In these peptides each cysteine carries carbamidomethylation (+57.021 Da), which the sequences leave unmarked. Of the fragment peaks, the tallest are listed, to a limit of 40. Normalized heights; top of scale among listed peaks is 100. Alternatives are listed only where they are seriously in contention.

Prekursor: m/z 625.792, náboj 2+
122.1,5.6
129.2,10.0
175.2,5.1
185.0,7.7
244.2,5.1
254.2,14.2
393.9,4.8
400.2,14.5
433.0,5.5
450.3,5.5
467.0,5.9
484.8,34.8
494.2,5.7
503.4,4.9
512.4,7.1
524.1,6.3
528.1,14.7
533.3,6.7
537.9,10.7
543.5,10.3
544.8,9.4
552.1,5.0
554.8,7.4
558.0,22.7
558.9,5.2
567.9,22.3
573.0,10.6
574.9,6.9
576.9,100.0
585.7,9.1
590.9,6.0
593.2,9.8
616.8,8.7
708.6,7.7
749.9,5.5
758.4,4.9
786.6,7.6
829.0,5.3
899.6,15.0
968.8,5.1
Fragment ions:
| m/z | ion |
|---|---|
| 175.2 | y1 +R |
| 400.2 | y3 +PQ |
| 528.1 | y4 +K |
| 393.9 | y6(2+) +EE |
| 899.6 | y7 +I |
| 450.3 | y7(2+) |
| 185.0 | b2 +SP |
| 484.8 | y8-98(2+) |
| 533.3 | y9-98(2+) |
| 254.2 | b3-98 |
| 576.9 | precursor-98(2+) |
| 616.8 | precursor-18(2+) |
Candidate peptides: {"SPS(ph)IEEKPQR": "high, 98%"}
Modified residues: phosphorylation on S3
Molecular formula: C49H84N15O21P
Theoretical neutral mass: 1249.5704 Da
Explained intensity: 50%
Backbone bonds with an ion: 6 of 9
Protein's organism: Homo sapiens
Observed mass: 1249.569 Da

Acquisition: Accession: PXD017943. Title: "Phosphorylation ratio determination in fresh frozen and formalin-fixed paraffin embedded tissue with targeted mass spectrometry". The sample originates from Homo sapiens. MS used: Orbitrap Fusion Lumos. Fragment m/z values are accurate only to about 0.5.